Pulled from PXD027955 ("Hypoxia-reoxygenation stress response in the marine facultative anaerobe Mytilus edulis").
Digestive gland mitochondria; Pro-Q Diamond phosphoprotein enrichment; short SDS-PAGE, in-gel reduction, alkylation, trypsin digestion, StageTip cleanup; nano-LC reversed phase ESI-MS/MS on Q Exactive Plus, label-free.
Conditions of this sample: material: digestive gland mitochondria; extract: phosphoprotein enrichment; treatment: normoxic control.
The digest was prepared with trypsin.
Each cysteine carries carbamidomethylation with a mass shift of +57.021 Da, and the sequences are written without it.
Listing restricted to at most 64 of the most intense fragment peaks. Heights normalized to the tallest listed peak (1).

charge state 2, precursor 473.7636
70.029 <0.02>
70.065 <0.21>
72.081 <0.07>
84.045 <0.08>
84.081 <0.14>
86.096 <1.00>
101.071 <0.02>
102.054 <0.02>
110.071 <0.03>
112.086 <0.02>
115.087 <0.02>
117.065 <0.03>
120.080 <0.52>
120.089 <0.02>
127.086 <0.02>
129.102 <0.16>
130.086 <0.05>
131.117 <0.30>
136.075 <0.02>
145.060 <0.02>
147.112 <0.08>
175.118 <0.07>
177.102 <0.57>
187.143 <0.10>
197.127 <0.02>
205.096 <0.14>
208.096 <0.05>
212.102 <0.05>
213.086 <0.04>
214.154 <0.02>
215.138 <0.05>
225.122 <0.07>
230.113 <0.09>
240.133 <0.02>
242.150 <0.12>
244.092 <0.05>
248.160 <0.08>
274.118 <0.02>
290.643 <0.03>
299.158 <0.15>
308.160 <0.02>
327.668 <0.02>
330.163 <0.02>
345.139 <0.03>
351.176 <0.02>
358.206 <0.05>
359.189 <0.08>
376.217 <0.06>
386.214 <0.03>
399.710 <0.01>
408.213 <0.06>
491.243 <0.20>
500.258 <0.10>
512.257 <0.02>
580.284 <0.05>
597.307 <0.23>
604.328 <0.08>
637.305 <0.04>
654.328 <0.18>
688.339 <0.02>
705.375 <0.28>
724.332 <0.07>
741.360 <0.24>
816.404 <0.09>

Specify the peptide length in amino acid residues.
Peptide length = 8 residues.

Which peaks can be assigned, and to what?
147.112 (y1), 248.160 (y2), 376.217 (y3), 491.243 (y4), 604.328 (y5), 705.375 (y6), 242.150 (b2), 129.102 (y1-H2O), 130.086 (y1-NH3), 358.206 (y3-H2O), 359.189 (y3-NH3), 816.404 (y7-NH3), 408.213 (y7-H2O^2), 225.122 (b2-NH3), 214.154 (a2), 330.163 (int. TID), 345.139 (int. DQT), 84.045 (imm. Q-NH3), 84.081 (imm. K-NH3), 86.096 (imm. L/I), 101.071 (imm. Q)

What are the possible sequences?
LQTIDQTK (0.99)

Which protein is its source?
Peroxiredoxin-like 2A (MEDL_51587, A0A8S3U1M0), residues 16 to 23.

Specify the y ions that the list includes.
y1, y2, y3, y4, y5 and y6.

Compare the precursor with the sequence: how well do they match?
Theoretical m/z = 473.7638, thus error = -0.5 ppm.